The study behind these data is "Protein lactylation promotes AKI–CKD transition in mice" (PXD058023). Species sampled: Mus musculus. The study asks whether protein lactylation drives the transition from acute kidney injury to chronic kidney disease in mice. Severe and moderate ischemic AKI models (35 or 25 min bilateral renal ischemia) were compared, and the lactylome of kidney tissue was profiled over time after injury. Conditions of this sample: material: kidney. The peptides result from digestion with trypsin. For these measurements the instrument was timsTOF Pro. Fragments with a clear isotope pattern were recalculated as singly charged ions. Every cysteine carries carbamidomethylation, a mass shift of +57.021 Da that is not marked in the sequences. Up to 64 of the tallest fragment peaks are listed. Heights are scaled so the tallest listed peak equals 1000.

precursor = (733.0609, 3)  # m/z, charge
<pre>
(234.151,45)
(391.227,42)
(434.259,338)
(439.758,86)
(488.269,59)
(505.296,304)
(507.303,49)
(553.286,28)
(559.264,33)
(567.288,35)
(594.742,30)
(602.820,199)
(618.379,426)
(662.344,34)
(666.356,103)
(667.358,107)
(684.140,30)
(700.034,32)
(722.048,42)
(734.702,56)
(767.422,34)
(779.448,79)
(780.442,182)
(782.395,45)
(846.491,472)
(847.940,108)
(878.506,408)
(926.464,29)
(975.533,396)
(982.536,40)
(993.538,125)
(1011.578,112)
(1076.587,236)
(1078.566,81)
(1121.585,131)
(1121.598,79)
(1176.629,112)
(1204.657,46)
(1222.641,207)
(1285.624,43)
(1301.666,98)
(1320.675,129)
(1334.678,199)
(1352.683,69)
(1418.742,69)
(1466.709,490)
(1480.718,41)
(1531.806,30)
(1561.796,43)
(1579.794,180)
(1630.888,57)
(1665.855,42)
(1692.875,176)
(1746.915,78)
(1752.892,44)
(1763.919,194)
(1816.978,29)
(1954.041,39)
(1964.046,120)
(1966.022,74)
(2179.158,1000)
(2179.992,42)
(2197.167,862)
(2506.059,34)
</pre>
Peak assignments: 434.259 [y3 +K(+72.02)SK], 505.296 [y4 +A], 618.379 [y5 +L], 846.491 [y7 +DI], 975.533 [y8 +E], 488.269 [y8++], 1076.587 [y9 +T], 1204.657 [y10 +Q], 602.820 [y10++], 1418.742 [y12 +VD], 1531.806 [y13 +L], 1630.888 [y14 +V], 567.288 [b6], 666.356 [b7 +V], 779.448 [b8 +L], 878.506 [b9 +V], 439.758 [b9++], 993.538 [b10 +D], 1121.598 [b11 +Q], 1222.641 [b12 +T], 1466.709 [b14 +ED], 1579.794 [b15 +I], 1692.875 [b16 +L], 1763.919 [b17 +A], 1964.046 [b18 +K(+72.02)], 982.536 [b18++], 1301.666 [y11-H2O], 1334.678 [b13-NH3], 1561.796 [b15-H2O], 1746.915 [b17-NH3], 2197.167 [p]
Possible sequences:
* ATGHTVVLVDQTEDILAK(+72.02)SK (90%)
Modified residues: lactylation on K18
Molecular formula: C95H161N25O34
Mass error: -1.3 ppm
Matched intensity: 68%
Cleavages seen: 13 of 19
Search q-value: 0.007
Protein: Hydroxyacyl-coenzyme A dehydrogenase, mitochondrial (Hadh, Q61425)
Residues the ladder does not order: A1-V6, S19-K20